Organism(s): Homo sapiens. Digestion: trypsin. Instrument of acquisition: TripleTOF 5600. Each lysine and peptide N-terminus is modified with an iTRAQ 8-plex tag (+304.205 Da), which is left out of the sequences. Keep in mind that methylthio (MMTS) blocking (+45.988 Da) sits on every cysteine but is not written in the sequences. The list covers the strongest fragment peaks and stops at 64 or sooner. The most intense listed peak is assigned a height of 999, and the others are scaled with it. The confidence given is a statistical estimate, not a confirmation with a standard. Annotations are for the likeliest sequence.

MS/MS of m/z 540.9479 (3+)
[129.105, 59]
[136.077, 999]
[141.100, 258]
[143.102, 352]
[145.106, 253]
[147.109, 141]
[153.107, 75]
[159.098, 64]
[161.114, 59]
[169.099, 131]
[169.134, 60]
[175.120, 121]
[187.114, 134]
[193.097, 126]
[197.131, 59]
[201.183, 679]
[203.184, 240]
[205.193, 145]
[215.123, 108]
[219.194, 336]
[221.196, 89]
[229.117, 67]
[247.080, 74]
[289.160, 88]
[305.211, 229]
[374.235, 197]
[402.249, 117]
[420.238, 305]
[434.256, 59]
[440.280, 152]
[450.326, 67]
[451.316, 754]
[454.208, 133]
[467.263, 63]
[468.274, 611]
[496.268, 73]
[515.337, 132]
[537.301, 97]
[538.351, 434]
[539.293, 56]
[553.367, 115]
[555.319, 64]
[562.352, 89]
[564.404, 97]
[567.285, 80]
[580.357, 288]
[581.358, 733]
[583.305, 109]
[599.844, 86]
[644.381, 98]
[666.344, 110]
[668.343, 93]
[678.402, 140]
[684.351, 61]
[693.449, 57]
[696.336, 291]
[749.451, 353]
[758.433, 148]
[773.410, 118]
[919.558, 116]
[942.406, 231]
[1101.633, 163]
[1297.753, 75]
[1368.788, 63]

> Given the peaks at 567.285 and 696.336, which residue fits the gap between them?
The match is glutamate (E): gap 129.051, residue mass 129.043.

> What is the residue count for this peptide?
The peptide is 8 residues long.

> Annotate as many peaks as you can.
mz,ion
305.211,intact tag
451.316,y_1
454.208,b_1
539.293,a_2
562.352,y_2-H2O
567.285,b_2
580.357,y_2
668.343,a_3
696.336,b_3
942.406,b_5

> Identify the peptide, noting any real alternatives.
CLEMDVEK [99%]

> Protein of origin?
Serine/threonine-protein kinase PAK 1 (PAK1, Q13153), residues 501 to 508; number of other genes with the same peptide: 1.

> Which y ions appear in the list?
y1 and y2.

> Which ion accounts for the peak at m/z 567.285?
The m/z 567.285 peak is b_2, meaning the first 2 residues (CL), charge 1+.

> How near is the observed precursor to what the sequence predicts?
Since the calculated m/z is 540.9467, the error works out to +2.2 ppm.